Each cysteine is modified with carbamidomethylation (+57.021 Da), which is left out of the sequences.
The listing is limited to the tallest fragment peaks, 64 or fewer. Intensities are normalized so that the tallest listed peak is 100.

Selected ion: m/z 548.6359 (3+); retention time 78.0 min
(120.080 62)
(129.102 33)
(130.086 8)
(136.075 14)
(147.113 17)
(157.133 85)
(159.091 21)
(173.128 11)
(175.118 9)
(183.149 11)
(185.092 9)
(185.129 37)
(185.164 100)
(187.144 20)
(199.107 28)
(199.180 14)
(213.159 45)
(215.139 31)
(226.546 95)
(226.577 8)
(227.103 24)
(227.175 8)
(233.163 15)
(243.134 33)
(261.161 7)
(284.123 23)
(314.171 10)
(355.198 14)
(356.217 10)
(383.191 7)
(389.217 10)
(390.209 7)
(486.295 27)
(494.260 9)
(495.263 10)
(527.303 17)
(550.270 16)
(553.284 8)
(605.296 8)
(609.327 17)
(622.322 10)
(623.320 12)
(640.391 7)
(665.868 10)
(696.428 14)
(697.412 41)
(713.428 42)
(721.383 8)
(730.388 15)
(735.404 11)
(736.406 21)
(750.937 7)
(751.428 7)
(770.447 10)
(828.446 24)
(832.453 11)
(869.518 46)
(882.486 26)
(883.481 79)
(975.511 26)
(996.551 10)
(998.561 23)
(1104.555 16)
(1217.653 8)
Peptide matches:
* ALELLEFMGISHRK (99%)
Mods: none
Chemical formula: C74H122N20O20S
Mass error: -0.4 ppm
Bonds covered: 10 of 13
Neutral mass: 1642.886 Da
Annotated peaks: y1 = 147.113, y4 = 527.303, y5 = 640.391, y6 = 697.412, y7 = 828.446, y8 = 975.511, y9 = 1104.555, y10 = 1217.653, y10(2+) = 609.327, y11(2+) = 665.868, y12(2+) = 730.388, b2 = 185.129, b3 = 314.171, y1-18 = 129.102, y1-17 = 130.086, y12-18(2+) = 721.383, a2 = 157.133, internal LEL = 356.217, imm. F = 120.080

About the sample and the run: The sample analysed here came from Fervidobacterium pennivorans DSM 9078. Sample details: strain: DSM 9078; genome: CP003260. Cleavage enzyme: trypsin. Instrument = Orbitrap Exploris 480.